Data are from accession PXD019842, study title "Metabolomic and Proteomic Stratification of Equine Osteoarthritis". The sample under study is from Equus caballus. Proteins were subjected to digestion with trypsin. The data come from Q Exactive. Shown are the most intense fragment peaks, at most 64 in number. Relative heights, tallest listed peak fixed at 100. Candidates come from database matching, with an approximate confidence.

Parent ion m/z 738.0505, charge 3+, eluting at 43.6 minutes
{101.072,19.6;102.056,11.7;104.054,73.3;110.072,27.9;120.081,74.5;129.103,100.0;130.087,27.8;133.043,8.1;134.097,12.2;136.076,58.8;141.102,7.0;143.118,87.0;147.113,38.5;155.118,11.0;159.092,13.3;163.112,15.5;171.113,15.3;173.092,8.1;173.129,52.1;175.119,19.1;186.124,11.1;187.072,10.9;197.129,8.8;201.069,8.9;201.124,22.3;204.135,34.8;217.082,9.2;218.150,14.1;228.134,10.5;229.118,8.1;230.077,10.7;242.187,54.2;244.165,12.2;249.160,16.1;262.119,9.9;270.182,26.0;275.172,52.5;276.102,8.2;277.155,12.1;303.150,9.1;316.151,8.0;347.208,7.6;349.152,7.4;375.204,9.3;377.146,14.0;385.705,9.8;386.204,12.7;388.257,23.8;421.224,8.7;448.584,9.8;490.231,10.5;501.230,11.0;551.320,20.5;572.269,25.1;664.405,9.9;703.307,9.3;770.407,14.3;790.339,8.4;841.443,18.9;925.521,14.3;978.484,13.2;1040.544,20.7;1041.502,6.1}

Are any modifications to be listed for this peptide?
Yes, modified as follows: carbamidomethylation on the N-terminus.

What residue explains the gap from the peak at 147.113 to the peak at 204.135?
They sit 57.022 apart, and that matches glycine (G) (residue mass 57.021).

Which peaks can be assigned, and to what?
- E immonium, 102.056
- M immonium, 104.054
- F immonium, 120.081
- y1-H2O, 129.103
- y1-NH3, 130.087
- Y immonium, 136.076
- a1, 143.118
- y1, 147.113
- b1, 171.113
- internal SL-CO, 173.129
- y2-H2O, 186.124
- internal GE, 187.072
- internal SL, 201.124
- y2, 204.135
- internal LD, 229.118
- internal DGG, 230.077
- a2, 242.187
- internal IY-CO, 249.160
- internal GGF, 262.119
- b2, 270.182
- y3, 275.172
- internal IY, 277.155
- internal SLD, 316.151
- internal GGFI, 375.204
- internal DGGF, 377.146
- b7^2, 385.705
- internal KGEA, 386.204
- y4, 388.257
- b8^2, 421.224
- y5, 551.320
- y6, 664.405
- b7, 770.407
- b8, 841.443
- y9, 925.521
- y10, 1040.544
- b10-H2O, 1041.502

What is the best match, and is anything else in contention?
(cam)-IVKGEADAMSLDGGFIYIAGK
Probability: 0.90
Not ruled out: -

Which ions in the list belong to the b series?
b1, b2, b7 and b8.